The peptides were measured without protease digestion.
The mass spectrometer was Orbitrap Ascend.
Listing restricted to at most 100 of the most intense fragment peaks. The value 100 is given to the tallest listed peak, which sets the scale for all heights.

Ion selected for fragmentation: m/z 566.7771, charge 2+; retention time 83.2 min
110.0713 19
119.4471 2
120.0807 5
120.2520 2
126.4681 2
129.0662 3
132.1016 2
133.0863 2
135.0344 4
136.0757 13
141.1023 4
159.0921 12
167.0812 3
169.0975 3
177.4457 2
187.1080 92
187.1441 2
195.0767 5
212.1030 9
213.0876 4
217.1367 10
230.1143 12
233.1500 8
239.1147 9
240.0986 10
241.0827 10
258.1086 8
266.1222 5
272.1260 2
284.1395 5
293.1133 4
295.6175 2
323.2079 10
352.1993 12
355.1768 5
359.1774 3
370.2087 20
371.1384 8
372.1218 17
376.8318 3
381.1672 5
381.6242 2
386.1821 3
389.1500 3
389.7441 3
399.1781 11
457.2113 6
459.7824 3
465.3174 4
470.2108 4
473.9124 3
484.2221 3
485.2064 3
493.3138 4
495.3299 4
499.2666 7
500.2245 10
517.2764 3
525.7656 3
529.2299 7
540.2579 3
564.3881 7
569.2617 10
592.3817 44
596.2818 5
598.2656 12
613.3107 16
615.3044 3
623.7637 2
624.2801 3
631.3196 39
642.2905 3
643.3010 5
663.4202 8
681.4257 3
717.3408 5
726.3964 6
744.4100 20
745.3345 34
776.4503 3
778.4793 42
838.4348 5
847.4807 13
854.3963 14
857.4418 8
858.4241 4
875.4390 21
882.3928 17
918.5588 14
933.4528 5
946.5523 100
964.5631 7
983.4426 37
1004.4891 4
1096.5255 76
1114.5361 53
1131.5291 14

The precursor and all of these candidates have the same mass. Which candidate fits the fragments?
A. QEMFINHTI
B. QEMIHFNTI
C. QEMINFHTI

C

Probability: 0.99
Assigned peaks:
110.07 imm H
120.08 imm F
132.10 y1
230.11 a2
233.15 y2
240.10 b2-18
241.08 b2-17
258.11 b2
352.20 y3-18
359.18 int(MIN)
370.21 y3
371.14 b3-18
372.12 b3-17
386.18 int(FHT)
389.15 b3
399.18 int(NFH)
484.22 b4-18
485.21 b4-17
499.27 y4-18
500.22 int(NFHT)
517.28 y4
598.27 b5-18
613.31 y5-18
631.32 y5
726.40 y6-18
744.41 y6
745.33 b6-18
857.44 y7-18
858.42 y7-17
875.44 y7
882.39 b7-18
983.44 b8-18
1004.49 y8
Probable second peptide in the scan: APWPPKGLVPA, 2+, precursor 566.83. Ions: b2 169.10, y2 187.11, b3 355.18, y7 681.43, y8 778.48, b8 847.48, b9 946.55, y9 964.56